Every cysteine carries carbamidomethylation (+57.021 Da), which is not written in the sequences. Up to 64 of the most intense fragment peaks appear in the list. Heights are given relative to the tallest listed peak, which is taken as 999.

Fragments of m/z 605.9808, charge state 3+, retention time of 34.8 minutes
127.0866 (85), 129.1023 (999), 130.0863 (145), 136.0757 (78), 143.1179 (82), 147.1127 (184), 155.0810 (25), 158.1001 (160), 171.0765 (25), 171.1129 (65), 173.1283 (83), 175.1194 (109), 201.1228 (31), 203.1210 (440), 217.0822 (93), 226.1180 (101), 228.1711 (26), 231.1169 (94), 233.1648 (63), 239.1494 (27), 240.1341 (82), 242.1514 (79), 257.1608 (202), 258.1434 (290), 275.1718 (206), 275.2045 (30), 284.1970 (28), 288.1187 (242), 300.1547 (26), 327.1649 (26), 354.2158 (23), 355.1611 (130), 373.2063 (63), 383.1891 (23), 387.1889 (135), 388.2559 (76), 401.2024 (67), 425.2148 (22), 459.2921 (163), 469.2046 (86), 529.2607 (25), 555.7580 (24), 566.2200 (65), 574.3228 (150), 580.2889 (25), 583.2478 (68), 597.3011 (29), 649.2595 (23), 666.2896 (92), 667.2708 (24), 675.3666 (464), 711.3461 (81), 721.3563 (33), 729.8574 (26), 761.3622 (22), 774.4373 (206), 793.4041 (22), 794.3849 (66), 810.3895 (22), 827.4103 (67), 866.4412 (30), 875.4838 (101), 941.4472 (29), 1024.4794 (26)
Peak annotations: 147.1127 y1+ +K | 275.1718 y2+ +Q | 388.2559 y3+ +I | 459.2921 y4+ +A | 574.3228 y5+ +D | 675.3666 y6+ +T | 774.4373 y7+ +V | 875.4838 y8+ +T | 793.4041 y15++ | 231.1169 b2+ +MV | 827.4103 b8+ | 941.4472 b9+ +N | 129.1023 y1-H2O+ | 130.0863 y1-NH3+ | 257.1608 y2-H2O+ | 258.1434 y2-NH3+ | 810.3895 b8-NH3+ | 1024.4794 b10-H2O+ | 203.1210 a2+ | 127.0866 int. PG-CO | 155.0810 int. PG | 173.1283 int. TV-CO | 201.1228 int. TV | 217.0822 int. TD | 226.1180 int. PGA | 228.1711 int. VK | 242.1514 int. IQ | 288.1187 int. TDA | 300.1547 int. DAI | 354.2158 int. KPGA | 355.1611 int. PGAE | 387.1889 int. VTDA | 401.2024 int. TDAI | 469.2046 int. PGAEN | 583.2478 int. PGAENN
Rank 1: MVKPGAENNTVTDAIQK, probability 99%
Modified residues: none; Formula: C76H130N22O27S; Mass error: +0.5 ppm; Explained intensity: 78%; Order not fixed by the main ion series: M1-V2, K3-N8

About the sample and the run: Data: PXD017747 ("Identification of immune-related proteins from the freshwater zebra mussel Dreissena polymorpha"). Sampled organism(s): Dreissena polymorpha. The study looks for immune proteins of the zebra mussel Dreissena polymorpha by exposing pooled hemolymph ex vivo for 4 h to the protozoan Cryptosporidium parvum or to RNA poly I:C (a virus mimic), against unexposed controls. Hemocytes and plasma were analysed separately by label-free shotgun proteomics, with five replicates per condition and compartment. The digesting enzyme was trypsin. Instrument | Q Exactive HF.